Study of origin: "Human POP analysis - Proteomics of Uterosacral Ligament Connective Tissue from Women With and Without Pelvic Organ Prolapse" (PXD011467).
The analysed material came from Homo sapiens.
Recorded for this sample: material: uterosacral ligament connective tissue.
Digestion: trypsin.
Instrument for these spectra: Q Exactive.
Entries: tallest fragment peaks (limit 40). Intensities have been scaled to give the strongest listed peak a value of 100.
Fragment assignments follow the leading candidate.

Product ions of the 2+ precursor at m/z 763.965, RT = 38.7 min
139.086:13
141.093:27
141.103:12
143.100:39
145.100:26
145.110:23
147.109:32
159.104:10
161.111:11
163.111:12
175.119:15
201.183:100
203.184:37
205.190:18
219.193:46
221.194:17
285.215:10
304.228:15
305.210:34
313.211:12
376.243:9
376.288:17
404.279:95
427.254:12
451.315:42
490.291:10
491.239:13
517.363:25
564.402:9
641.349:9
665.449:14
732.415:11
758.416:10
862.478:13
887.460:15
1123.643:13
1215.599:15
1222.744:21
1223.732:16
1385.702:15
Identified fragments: b(1) (404.28); y(1) (451.32); intact tag (305.21); b(2) (517.36); a(1) (376.29); y(3) (665.45); b(5) (862.48); y(7) (1123.64); y(2) (564.40)
Assignment: (+304.21)-VLTEDTLK(+304.21), probability 0.99
PTMs: an iTRAQ 8-plex tag on the N-terminus and an iTRAQ 8-plex tag on K8; Elemental formula: C54[13C]14H119N15[15N]2O21; Explained intensity: 29%; From protein: Collagen alpha-3(VI) chain (COL6A3, P12111); Location: 1924-1931; Specificity: one end was not made by the enzyme